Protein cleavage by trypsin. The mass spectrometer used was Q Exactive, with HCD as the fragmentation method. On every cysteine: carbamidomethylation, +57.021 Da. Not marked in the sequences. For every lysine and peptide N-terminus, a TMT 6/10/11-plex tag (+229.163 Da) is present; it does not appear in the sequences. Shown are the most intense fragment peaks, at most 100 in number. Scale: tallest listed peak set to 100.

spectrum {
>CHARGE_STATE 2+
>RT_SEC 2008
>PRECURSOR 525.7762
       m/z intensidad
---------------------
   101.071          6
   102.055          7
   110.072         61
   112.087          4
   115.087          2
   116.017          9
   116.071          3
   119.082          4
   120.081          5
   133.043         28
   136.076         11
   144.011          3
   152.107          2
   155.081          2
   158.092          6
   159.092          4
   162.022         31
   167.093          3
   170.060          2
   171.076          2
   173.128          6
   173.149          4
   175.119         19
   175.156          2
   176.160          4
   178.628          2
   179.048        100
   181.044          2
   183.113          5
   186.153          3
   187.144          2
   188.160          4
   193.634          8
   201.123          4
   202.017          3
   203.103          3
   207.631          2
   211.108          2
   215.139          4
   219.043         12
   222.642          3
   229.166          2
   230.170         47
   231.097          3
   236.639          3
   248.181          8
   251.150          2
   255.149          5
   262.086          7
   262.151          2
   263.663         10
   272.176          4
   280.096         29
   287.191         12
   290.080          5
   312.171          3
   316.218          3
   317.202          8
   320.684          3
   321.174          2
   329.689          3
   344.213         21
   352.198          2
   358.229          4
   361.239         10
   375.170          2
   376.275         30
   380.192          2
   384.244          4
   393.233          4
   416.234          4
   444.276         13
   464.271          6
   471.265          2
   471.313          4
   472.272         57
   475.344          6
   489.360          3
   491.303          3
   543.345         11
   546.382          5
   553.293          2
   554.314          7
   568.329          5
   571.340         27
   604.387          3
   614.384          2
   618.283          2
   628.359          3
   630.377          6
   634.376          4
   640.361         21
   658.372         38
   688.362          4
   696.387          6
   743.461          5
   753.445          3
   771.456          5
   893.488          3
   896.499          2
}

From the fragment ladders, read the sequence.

The precursor at m/z 525.7762 with charge 2+ has a neutral mass of 1049.538 Da.

For the b series, read from the N-terminus and start from a proton (1.007):
b1 344.213: +343.206 = N with the terminal +229.16
b2 472.272: +128.059 = Q
b3 571.340: +99.068 = V
b4 658.372: +87.032 = S
b5 771.456: +113.084 = L/I
Spacing between the final b ion and MH+ minus water: 261.08 = tentatively C(+57.02) + T, or M(+15.99) + N, order unknown

The steps fix NQVSL[261.08 Da], where a mass stands for residues that they leave open. L = Leu or Ile.

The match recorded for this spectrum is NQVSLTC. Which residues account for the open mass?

261.08 Da is TC[Carbamidomethyl], whose residues add up to 261.078.
Calculated mass 1049.538 Da; observed 1049.538 Da.

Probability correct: 99%
What each peak is: 101.071 -> Q immonium, 133.043 -> C(cam) immonium, 179.048 -> y1, 230.170 -> intact tag, 262.086 -> y2-H2O, 280.096 -> y2, 316.218 -> a1, 344.213 -> b1, 375.170 -> y3-H2O, 444.276 -> a2, 472.272 -> b2, 543.345 -> a3, 554.314 -> b3-NH3, 571.340 -> b3, 630.377 -> a4, 640.361 -> b4-H2O, 658.372 -> b4, 743.461 -> a5, 753.445 -> b5-H2O, 771.456 -> b5